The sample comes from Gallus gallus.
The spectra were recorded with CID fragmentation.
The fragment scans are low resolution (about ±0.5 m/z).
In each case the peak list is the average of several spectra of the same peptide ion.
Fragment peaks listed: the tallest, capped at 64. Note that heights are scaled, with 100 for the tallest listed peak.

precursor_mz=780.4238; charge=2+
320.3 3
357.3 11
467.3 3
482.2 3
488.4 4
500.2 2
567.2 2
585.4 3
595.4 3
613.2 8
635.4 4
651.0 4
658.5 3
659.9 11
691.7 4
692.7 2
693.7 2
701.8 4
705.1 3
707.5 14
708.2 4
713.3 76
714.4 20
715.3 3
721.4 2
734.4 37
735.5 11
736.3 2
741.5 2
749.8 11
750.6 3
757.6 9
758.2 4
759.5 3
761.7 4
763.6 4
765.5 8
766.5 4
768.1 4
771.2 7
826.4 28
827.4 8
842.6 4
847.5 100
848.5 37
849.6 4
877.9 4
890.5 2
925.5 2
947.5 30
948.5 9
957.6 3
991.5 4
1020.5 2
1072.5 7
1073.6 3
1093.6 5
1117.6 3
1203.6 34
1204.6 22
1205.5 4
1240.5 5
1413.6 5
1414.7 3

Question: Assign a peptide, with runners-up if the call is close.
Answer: YRFPAVLPQMPLQ 0.99

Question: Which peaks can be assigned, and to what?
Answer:
ion	m/z
y3	357.3
y6	713.3
y7	826.4
y8	925.5
y10	1093.6
b3	467.3
b5	635.4
b6	734.4
b7	847.5
b9	1072.5
b10	1203.6
b12	1413.6
b12++	707.5
y6 13C	714.4
b6 13C	735.5
y7 13C	827.4
b7 13C	848.5
b9 13C	1073.6
b10 13C	1204.6
b12 13C	1414.7

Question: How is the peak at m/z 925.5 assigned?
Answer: The m/z 925.5 peak is y8, meaning the last 8 residues (VLPQMPLQ), charge 1+.

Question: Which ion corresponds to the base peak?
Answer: The ion b7 gives the peak at m/z 847.5; it corresponds to the first 7 residues (YRFPAVL), charge 1+.